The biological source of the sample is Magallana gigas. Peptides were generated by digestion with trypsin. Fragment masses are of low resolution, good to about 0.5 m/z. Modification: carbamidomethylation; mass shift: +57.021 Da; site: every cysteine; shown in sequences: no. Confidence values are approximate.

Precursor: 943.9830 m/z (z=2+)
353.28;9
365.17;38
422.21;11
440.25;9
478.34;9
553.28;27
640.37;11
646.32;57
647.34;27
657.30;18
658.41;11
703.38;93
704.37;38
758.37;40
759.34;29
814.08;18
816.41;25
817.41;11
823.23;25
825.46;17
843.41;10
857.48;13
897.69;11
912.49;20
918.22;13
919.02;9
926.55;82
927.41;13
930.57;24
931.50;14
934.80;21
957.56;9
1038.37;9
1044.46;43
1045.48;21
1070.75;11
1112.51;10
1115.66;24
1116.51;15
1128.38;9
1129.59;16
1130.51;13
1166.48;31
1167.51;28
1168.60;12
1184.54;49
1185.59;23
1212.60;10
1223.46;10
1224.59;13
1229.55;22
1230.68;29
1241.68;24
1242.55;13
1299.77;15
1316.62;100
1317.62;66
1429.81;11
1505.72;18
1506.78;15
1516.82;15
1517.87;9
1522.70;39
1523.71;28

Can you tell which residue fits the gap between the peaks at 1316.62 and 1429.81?
Delta = 113.19; match: leucine or isoleucine (L/I) (residue mass 113.08).

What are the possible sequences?
ELQSISNANNLGPAISMK (confidence 0.99)

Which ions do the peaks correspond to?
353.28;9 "none"
365.17;38 "y3"
422.21;11 "none"
440.25;9 "b4-H2O"
478.34;9 "y4"
553.28;27 "b5-H2O"
640.37;11 "b6-H2O"
646.32;57 "y6"
647.34;27 "y6 13C"
657.30;18 "none"
658.41;11 "none"
703.38;93 "y7"
704.37;38 "y7 13C"
758.37;40 "none"
759.34;29 "none"
814.08;18 "none"
816.41;25 "y8"
817.41;11 "y8 13C"
823.23;25 "none"
825.46;17 "b8-H2O"
843.41;10 "b8"
857.48;13 "none"
897.69;11 "none"
912.49;20 "y9-H2O"
918.22;13 "none"
919.02;9 "none"
926.55;82 "none"
927.41;13 "none"
930.57;24 "y9"
931.50;14 "y9 13C"
934.80;21 "p-H2O^2+"
957.56;9 "b9"
1038.37;9 "none"
1044.46;43 "y10"
1045.48;21 "y10 13C"
1070.75;11 "none"
1112.51;10 "none"
1115.66;24 "y11"
1116.51;15 "y11 13C"
1128.38;9 "none"
1129.59;16 "none"
1130.51;13 "none"
1166.48;31 "b11-H2O"
1167.51;28 "none"
1168.60;12 "none"
1184.54;49 "b11"
1185.59;23 "b11 13C"
1212.60;10 "y12-NH3"
1223.46;10 "none"
1224.59;13 "b12-NH3"
1229.55;22 "y12"
1230.68;29 "none"
1241.68;24 "b12"
1242.55;13 "b12 13C"
1299.77;15 "none"
1316.62;100 "y13"
1317.62;66 "y13 13C"
1429.81;11 "y14"
1505.72;18 "b15-NH3"
1506.78;15 "b15-NH3 13C"
1516.82;15 "y15"
1517.87;9 "y15 13C"
1522.70;39 "b15"
1523.71;28 "b15 13C"